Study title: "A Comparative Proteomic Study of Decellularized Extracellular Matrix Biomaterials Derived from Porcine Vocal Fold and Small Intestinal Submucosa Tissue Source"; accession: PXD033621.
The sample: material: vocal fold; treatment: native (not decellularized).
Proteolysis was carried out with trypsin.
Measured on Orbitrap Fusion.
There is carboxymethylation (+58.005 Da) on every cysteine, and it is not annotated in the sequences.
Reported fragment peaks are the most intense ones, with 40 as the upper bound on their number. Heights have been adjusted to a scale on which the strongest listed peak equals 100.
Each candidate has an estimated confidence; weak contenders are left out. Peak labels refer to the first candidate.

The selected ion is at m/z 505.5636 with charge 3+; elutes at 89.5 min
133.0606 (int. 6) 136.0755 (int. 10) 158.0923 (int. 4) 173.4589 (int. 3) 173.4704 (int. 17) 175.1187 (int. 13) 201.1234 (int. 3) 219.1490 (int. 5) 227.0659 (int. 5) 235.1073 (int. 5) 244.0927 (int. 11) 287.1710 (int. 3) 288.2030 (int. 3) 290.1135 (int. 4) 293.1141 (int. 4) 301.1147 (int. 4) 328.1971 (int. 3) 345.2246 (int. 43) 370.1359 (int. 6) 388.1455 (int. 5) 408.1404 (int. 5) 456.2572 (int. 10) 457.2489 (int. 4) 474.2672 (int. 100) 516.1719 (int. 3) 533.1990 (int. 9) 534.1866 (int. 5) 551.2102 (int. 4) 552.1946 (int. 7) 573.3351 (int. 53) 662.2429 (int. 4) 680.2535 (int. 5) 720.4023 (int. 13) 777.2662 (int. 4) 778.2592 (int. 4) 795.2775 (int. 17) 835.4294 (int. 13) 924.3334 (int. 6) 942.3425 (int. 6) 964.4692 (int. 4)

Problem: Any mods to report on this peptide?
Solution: No, none.

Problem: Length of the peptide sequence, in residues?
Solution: 13 residues in total.

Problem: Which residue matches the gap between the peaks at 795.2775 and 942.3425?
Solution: Gap of 147.0650 observed, consistent with residue mass 147.0684 for phenylalanine (F).

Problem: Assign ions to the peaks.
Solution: y1 +R 175.12, y2 +L 288.20, y3 +G 345.22, y4 +E 474.27, y5 +V 573.34, y5(2+) 287.17, y6 +F 720.40, y7 +D 835.43, y8 +E 964.47, b2 +DQ 244.09, b3 +G 301.11, b4 +S 388.15, b5 +Y 551.21, b6 +E 680.25, b7 +D 795.28, b8 +F 942.34, y1-NH3 158.09, y3-NH3 328.20, y4-H2O 456.26, b2-NH3 227.07, b4-H2O 370.14, b5-H2O 533.20, b5-NH3 534.19, b6-H2O 662.24, b7-H2O 777.27, b7-NH3 778.26, b8-H2O 924.33, YE internal 293.11, YED internal 408.14, Imm-Y 136.08

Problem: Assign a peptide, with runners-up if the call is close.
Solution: DQGSYEDFVEGLR
Posterior probability: 99%